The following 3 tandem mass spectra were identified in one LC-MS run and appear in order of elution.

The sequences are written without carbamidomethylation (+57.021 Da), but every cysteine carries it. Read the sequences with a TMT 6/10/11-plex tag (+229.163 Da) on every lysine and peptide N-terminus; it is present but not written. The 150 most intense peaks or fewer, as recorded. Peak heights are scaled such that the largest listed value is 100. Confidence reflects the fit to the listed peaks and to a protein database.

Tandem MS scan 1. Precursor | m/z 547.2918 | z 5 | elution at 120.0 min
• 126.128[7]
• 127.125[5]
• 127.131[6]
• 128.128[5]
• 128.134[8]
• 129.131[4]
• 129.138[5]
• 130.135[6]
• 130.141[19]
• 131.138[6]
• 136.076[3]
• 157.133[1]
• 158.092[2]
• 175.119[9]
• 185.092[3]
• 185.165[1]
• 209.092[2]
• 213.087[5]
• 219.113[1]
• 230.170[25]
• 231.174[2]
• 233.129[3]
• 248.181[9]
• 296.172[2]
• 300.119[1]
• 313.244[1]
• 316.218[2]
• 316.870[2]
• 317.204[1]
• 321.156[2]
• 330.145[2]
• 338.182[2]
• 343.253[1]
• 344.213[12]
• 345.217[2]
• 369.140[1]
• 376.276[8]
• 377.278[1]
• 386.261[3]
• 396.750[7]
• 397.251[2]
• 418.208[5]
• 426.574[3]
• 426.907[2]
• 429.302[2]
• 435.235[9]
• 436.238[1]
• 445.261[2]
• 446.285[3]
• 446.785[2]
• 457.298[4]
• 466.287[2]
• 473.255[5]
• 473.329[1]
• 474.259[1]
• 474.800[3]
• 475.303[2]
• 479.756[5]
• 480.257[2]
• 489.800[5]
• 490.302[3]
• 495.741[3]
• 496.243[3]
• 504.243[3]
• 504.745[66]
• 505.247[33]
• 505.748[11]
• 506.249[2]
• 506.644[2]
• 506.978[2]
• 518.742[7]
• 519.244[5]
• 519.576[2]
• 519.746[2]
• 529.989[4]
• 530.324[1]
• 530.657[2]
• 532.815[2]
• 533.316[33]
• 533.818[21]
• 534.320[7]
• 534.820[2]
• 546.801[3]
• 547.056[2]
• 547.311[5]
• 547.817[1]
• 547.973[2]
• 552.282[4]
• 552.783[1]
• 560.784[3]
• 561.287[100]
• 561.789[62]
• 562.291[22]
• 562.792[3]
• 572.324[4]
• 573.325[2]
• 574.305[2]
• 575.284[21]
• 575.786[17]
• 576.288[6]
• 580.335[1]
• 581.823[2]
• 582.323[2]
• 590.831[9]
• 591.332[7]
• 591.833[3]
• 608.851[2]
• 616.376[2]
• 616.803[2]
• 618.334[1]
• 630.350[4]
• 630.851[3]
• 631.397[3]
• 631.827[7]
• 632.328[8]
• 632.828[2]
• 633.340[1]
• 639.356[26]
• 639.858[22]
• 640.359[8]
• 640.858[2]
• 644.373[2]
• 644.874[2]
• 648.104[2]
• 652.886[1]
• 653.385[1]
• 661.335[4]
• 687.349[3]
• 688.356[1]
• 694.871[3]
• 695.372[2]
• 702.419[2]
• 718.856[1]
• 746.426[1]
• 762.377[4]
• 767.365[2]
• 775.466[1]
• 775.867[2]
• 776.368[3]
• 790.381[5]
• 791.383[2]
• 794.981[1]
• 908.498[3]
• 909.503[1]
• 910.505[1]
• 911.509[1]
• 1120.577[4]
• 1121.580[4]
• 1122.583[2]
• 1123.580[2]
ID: GGETSEM[+15.9949]YLIQPDSSVKPYR via the M+1 peak
Reliability: 90%
Other possibilities: none found
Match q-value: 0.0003; Stretches of unproven order: G1-G2, M7-Q11
Fragment assignments:
126.128  tag reporter
127.125  tag reporter
127.131  tag reporter
128.128  tag reporter
128.134  tag reporter
129.131  tag reporter
129.138  tag reporter
130.135  tag reporter
130.141  tag reporter
131.138  tag reporter
136.076  imm Y
158.092  y_1-NH3
175.119  y_1
230.170  whole tag
231.174  whole tag 13C
300.119  internal-PDS
316.218  a_2
321.156  y_2-NH3
338.182  y_2
344.213  b_2
345.217  b_2 13C
396.750  y_4^2
397.251  y_4^2 13C
418.208  y_3-NH3
426.574  y_9^3
426.907  y_9^3 13C
435.235  y_3
436.238  y_3 13C
445.261  a_3
446.285  y_5^2
446.785  y_5^2 13C
473.255  b_3
474.259  b_3 13C
489.800  y_6^2
490.302  y_6^2 13C
533.316  y_7^2
533.818  y_7^2 13C
534.320  y_7^2 13C2
534.820  y_7^2 13C3
574.305  b_4
581.823  y_8-H2O^2
582.323  y_8-H2O^2 13C
590.831  y_8^2
591.332  y_8^2 13C
591.833  y_8^2 13C2
630.350  y_9-H2O^2
630.851  y_9-H2O^2 13C
631.397  internal-SSVK
633.340  a_5
639.356  y_9^2
639.858  y_9^2 13C
640.359  y_9^2 13C2
640.858  y_9^2 13C3
661.335  b_5
694.871  y_10-NH3^2
695.372  y_10-NH3^2 13C
775.466  y_4-NH3
790.381  b_6
791.383  b_6 13C

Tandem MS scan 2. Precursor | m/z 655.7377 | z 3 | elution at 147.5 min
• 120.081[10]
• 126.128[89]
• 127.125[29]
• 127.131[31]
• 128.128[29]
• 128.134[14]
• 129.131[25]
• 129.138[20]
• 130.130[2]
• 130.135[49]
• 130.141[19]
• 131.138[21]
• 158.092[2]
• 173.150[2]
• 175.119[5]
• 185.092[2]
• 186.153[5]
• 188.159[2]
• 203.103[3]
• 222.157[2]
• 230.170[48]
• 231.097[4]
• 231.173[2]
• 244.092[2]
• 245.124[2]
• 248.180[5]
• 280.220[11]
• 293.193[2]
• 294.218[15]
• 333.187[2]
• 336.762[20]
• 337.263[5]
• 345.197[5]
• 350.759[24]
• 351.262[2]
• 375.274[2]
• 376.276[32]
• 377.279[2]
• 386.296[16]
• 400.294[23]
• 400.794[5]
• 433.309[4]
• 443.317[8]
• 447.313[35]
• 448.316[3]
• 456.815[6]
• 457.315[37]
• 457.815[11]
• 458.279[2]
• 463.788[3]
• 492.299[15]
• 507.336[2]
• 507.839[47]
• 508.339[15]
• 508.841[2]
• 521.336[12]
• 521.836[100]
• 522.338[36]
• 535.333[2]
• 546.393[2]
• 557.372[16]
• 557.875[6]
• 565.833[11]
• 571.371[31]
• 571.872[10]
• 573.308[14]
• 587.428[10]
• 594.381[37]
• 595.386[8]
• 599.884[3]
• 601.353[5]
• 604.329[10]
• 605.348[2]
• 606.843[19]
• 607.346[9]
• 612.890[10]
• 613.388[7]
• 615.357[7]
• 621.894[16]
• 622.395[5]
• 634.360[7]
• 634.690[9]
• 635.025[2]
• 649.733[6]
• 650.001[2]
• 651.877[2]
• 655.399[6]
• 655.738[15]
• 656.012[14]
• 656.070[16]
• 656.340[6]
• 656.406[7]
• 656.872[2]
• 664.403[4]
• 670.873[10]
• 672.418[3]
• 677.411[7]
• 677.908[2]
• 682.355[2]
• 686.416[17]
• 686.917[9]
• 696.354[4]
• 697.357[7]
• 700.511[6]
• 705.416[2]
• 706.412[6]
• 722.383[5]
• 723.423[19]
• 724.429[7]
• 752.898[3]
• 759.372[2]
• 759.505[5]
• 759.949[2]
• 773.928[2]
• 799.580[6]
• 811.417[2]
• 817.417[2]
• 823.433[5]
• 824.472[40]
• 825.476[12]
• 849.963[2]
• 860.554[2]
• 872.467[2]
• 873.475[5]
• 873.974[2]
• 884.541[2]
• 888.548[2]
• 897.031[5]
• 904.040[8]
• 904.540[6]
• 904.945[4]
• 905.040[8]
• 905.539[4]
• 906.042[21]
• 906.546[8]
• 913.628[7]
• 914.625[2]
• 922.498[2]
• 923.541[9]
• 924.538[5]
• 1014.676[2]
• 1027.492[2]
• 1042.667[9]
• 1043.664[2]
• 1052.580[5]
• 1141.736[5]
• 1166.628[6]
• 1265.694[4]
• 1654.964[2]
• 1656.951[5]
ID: KLVNEVTEFAK
Reliability: 99%
Other possibilities: none found
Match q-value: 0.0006; Stretches of unproven order: none
Fragment assignments:
120.081  imm F
126.128  tag reporter
127.125  tag reporter
127.131  tag reporter
128.128  tag reporter
128.134  tag reporter
129.131  tag reporter
129.138  tag reporter
130.130  tag reporter
130.135  tag reporter
130.141  tag reporter
131.138  tag reporter
203.103  internal-TE-CO
230.170  whole tag
231.097  internal-TE
231.173  whole tag 13C
244.092  internal-NE
294.218  b_1^2
350.759  b_2^2
351.262  b_2^2 13C
376.276  y_1
377.279  y_1 13C
400.294  b_3^2
400.794  b_3^2 13C
447.313  y_2
448.316  y_2 13C
457.315  b_4^2
457.815  b_4^2 13C
521.836  b_5^2
522.338  b_5^2 13C
571.371  b_6^2
571.872  b_6^2 13C
587.428  b_1
594.381  y_3
595.386  y_3 13C
612.890  b_7-H2O^2
613.388  b_7-H2O^2 13C
621.894  b_7^2
622.395  b_7^2 13C
649.733  prec-H2O^3
655.738  prec^3
656.070  prec^3 13C
656.406  prec^3 13C2
677.411  b_8-H2O^2
677.908  b_8-H2O^2 13C
686.416  b_8^2
686.917  b_8^2 13C
700.511  b_2
705.416  y_4-H2O
723.423  y_4
724.429  y_4 13C
759.949  b_9^2
799.580  b_3
824.472  y_5
825.476  y_5 13C
913.628  b_4
914.625  b_4 13C
923.541  y_6
924.538  y_6 13C
1014.676  a_5
1042.667  b_5
1043.664  b_5 13C
1052.580  y_7
1141.736  b_6
1166.628  y_8
1265.694  y_9

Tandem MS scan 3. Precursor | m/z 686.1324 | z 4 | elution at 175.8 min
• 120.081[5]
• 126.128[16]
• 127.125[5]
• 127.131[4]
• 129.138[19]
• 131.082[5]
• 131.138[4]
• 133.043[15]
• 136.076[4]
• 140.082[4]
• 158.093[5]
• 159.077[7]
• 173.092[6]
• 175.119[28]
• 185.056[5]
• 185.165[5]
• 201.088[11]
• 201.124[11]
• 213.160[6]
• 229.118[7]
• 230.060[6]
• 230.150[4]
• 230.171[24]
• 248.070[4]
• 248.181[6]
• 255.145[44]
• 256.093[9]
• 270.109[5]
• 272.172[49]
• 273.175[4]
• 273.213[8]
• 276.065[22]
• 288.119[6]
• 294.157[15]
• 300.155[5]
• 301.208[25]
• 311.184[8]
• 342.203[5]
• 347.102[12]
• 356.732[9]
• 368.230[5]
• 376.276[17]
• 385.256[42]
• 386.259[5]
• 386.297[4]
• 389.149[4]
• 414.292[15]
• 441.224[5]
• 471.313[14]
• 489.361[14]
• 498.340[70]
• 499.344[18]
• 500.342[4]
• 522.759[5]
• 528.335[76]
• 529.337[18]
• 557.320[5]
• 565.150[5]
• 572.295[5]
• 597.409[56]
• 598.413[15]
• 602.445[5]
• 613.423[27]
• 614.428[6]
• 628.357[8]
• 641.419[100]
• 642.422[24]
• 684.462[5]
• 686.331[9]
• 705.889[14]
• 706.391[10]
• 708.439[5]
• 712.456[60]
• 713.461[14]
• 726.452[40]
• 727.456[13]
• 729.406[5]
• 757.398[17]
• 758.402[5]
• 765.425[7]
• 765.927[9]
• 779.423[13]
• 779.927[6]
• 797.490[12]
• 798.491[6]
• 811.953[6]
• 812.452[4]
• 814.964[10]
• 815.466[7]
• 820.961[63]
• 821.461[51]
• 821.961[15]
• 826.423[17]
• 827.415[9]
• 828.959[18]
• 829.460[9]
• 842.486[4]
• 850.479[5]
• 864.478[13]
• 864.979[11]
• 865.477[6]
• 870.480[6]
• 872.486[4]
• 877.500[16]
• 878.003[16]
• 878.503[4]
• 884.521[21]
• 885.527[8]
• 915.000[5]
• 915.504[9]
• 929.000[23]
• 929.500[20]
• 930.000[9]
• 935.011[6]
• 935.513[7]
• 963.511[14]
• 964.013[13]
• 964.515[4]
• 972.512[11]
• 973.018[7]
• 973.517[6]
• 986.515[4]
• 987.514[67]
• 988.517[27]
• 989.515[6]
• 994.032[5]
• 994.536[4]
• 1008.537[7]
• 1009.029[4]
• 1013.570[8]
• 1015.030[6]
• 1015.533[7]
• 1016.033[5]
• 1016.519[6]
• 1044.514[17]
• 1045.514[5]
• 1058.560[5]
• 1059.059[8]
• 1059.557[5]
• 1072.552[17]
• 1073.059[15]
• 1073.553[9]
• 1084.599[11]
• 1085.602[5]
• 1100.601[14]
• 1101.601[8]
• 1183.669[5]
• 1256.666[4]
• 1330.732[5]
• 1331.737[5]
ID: ALGGLACDLPGRFVAESAEVLLPR via the M+1 peak
Reliability: 99%
Other possibilities: none found
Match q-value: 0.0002; Stretches of unproven order: P10-R12
Fragment assignments:
120.081  imm F
126.128  tag reporter
127.125  tag reporter
127.131  tag reporter
129.138  tag reporter
131.082  internal-SA-CO
131.138  tag reporter
133.043  imm C(cam)
158.093  y_1-NH3
159.077  internal-SA
173.092  internal-AE-CO
175.119  y_1
185.165  internal-VL-CO
201.088  internal-AE
201.124  internal-DL-CO
213.160  internal-VL
229.118  internal-DL
230.171  whole tag
248.070  internal-CD-CO
255.145  y_2-NH3
270.109  internal-AES-H2O
272.172  y_2
273.175  y_2 13C
273.213  a_1
276.065  internal-CD
288.119  internal-AES
300.155  internal-VAE
301.208  b_1
311.184  internal-PGR
342.203  internal-EVL
347.102  internal-ACD
368.230  y_3-NH3
385.256  y_3
386.259  y_3 13C
386.297  a_2
389.149  internal-CDL
414.292  b_2
471.313  b_3
498.340  y_4
499.344  y_4 13C
500.342  a_4
528.335  b_4
529.337  b_4 13C
557.320  internal-PGRFV
597.409  y_5
598.413  y_5 13C
613.423  a_5
614.428  a_5 13C
628.357  internal-PGRFVA
641.419  b_5
642.422  b_5 13C
684.462  a_6
705.889  b_12^2
706.391  b_12^2 13C
708.439  y_6-H2O
712.456  b_6
713.461  b_6 13C
726.452  y_6
727.456  y_6 13C
757.398  y_21^3
779.423  b_13^2
779.927  b_13^2 13C
797.490  y_7
798.491  y_7 13C
811.953  y_15-H2O^2
812.452  y_15-H2O^2 13C
820.961  y_15^2
821.461  y_15^2 13C
821.961  y_15^2 13C2
828.959  b_14^2
829.460  b_14^2 13C
864.478  b_15^2
864.979  b_15^2 13C
865.477  b_15^2 13C2
872.486  b_7
877.500  y_16^2
878.003  y_16^2 13C
878.503  y_16^2 13C2
884.521  y_8
885.527  y_8 13C
929.000  b_16^2
929.500  b_16^2 13C
930.000  b_16^2 13C2
935.011  y_17^2
935.513  y_17^2 13C
963.511  b_17-H2O^2
964.013  b_17-H2O^2 13C
964.515  b_17-H2O^2 13C2
972.512  b_17^2
973.018  b_17^2 13C
973.517  b_17^2 13C2
987.514  b_8
988.517  b_8 13C
989.515  b_8 13C2
1013.570  y_9
1015.030  y_18^2
1015.533  y_18^2 13C
1016.033  y_18^2 13C2
1072.552  b_19^2
1073.059  b_19^2 13C
1073.553  b_19^2 13C2
1084.599  y_10
1085.602  y_10 13C
1100.601  b_9
1101.601  b_9 13C
1183.669  y_11
1330.732  y_12
1331.737  y_12 13C

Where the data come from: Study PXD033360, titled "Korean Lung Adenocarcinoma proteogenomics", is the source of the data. The sample was obtained from Homo sapiens. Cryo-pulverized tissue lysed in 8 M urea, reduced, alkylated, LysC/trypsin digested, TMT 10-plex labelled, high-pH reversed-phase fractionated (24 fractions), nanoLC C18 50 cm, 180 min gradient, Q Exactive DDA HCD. Protease: trypsin. Which instrument and fragmentation? Q Exactive and HCD.